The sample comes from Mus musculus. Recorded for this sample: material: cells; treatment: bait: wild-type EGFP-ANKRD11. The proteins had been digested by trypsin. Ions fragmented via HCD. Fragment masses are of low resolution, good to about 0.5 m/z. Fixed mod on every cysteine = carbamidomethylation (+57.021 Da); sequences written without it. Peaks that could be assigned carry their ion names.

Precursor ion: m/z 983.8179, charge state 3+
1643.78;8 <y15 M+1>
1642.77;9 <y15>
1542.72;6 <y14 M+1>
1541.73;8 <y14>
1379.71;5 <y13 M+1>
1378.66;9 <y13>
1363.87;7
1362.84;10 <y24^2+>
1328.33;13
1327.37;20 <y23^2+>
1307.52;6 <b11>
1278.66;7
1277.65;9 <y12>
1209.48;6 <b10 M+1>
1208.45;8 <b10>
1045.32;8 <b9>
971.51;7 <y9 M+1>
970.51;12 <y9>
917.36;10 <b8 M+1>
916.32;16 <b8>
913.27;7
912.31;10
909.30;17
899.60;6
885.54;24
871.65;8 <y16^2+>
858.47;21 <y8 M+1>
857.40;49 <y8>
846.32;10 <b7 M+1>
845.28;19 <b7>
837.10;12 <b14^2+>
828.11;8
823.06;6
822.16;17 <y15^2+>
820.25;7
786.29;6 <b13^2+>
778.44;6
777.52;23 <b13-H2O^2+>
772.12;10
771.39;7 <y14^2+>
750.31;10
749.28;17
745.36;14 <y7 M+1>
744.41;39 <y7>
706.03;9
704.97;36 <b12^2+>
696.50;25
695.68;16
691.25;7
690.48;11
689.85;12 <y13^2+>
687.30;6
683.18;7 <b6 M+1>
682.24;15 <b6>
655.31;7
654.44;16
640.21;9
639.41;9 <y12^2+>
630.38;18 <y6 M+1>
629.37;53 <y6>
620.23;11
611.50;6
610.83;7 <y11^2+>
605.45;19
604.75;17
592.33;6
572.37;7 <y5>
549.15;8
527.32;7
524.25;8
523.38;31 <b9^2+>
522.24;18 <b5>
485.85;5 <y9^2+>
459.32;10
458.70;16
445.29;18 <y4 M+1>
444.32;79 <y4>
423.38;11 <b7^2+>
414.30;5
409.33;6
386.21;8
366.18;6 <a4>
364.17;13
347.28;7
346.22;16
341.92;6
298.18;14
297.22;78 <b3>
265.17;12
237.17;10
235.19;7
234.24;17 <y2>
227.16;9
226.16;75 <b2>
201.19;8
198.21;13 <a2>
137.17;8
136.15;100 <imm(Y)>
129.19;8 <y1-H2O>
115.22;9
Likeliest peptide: PQAPQCYAEYVTYTGSYLLDGKPLSK - confident
Modified residues: only the fixed ones
Elemental formula: C134H201N31O42S
Calculated monoisotopic mass: 2948.4266 Da
Mass error: +1.8 ppm
Share of listed intensity explained: 67%
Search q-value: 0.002
Protein match: Ankyrin repeat domain-containing protein 11 (Ankrd11, E9Q4F7)
Position in protein: 2440-2465
Neutral mass: 2948.432 Da